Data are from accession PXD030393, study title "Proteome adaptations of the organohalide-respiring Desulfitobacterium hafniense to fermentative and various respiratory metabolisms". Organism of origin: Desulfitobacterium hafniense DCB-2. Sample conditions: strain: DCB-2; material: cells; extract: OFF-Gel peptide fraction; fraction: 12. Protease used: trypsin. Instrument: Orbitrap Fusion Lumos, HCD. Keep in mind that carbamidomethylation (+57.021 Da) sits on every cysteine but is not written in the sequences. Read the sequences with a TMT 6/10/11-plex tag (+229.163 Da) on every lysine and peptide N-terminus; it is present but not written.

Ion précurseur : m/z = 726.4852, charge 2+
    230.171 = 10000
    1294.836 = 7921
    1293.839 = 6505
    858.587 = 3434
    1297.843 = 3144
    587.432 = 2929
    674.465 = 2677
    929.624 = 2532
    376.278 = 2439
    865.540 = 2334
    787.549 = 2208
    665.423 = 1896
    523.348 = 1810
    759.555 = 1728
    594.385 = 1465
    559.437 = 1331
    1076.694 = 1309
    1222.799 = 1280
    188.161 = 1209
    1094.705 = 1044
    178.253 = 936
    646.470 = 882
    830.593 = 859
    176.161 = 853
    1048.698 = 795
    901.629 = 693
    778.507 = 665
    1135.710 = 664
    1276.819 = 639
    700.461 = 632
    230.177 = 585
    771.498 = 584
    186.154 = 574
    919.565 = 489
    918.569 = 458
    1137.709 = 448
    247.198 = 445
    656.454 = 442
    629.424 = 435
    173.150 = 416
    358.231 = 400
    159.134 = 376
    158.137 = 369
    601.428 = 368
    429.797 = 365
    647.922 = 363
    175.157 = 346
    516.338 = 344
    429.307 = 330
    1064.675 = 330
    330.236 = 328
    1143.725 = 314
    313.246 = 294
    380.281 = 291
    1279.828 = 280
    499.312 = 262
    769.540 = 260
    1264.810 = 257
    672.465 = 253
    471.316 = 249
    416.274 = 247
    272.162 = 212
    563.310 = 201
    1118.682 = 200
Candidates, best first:
1) KSIAAFK (confidence 99%)
PTMs: only the fixed ones | Chemical formula: C60[13C]12H121N12[15N]3O15 | Calculated monoisotopic mass: 1450.9480 Da | Cleavages seen: 6 of 6 | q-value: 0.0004
Fragment assignments:
376.278: y1
523.348: y2
594.385: y3
665.423: y4
778.507: y5
865.540: y6
587.432: b1
674.465: b2
787.549: b3
858.587: b4
429.797: b4^2
929.624: b5
1076.694: b6
656.454: b2-H2O
769.540: b3-H2O
559.437: a1
646.470: a2
759.555: a3
830.593: a4
901.629: a5
1048.698: a6
272.162: internal SIA
230.171: intact tag